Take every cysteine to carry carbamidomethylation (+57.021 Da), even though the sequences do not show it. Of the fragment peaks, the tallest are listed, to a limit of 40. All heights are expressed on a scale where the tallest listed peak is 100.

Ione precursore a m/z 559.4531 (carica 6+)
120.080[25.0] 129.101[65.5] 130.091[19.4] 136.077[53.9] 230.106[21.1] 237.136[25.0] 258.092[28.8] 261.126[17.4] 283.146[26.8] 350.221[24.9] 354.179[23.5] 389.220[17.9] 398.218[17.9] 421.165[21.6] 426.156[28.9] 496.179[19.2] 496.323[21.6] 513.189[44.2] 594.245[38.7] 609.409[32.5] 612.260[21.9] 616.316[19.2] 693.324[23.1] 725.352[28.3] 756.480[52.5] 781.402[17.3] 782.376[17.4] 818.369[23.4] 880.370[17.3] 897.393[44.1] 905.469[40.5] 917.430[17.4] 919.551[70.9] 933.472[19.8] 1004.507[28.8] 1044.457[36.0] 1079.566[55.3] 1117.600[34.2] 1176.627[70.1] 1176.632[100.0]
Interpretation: CQHSVLGDFKPYKPGQAYVPCYFIHVLK
Confidence in the match: 90%
Modifications: only the fixed ones | Calculated mass: 3350.6733 Da | Precursor error: +0.5 ppm | Matched intensity: 64% | Bond coverage: 13 of 27 | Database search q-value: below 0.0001 | Measured neutral mass: 3350.675 Da | Residues whose order the peaks leave open: C1-H3, K10-V19, H25-K28
Ion assignments: 120.080 (immonium F); 136.077 (immonium Y); 237.136 (int HV); 258.092 (int PC); 261.126 (int PY); 350.221 (int IHV); 354.179 (int PGQA); 389.220 (int KPY); 398.218 (int FIH); 426.156 (b3+); 496.323 (y4+); 513.189 (b4+); 594.245 (b5-H2O+); 609.409 (y5+); 612.260 (b5+); 725.352 (b6+); 756.480 (y6+); 782.376 (b7+); 818.369 (int PCYFIH); 880.370 (b8-NH3+); 897.393 (b8+); 919.551 (y7+); 1044.457 (b9+); 1079.566 (y8+); 1176.627 (y9+)

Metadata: The protease here was trypsin.